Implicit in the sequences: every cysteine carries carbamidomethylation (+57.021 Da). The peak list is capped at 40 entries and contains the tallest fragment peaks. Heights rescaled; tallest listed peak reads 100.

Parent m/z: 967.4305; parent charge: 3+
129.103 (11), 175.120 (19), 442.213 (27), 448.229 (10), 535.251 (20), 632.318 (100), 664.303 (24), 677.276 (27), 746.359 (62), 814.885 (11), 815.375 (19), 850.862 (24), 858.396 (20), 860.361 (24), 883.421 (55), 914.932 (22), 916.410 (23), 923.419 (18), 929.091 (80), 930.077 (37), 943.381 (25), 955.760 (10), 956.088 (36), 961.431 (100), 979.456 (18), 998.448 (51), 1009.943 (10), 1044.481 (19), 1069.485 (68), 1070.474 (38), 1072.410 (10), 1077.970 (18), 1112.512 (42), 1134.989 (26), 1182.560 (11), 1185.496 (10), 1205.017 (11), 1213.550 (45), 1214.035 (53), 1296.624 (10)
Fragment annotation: y1 (175.120) | y3 (448.229) | y5 (632.318) | y6 (746.359) | y7 (883.421) | y7++ (442.213) | y8 (998.448) | y9 (1069.485) | y9++ (535.251) | y10 (1182.560) | y11 (1296.624) | y15++ (814.885) | y16++ (858.396) | y17++ (914.932) | y18++ (979.456) | y20++ (1112.512) | y22++ (1213.550) | y26+++ (929.091) | b7 (677.276) | b9 (943.381) | b10 (1072.410) | b11 (1185.496) | b18++ (916.410) | b21++ (1077.970) | b22++ (1134.989) | y22-NH3++ (1205.017) | b17-H2O++ (850.862) | prec-H2O+++ (961.431)
Top hit: DGSSKSDHEELSGSSTNLADHNPSSWR, 0.99
Modifications: none
Bond coverage: 16 of 26
Species: Homo sapiens
Neutral mass: 2899.270 Da

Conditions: The sample was sourced from Homo sapiens. The protein sample was treated with trypsin for digestion. Method used for fragmentation: HCD.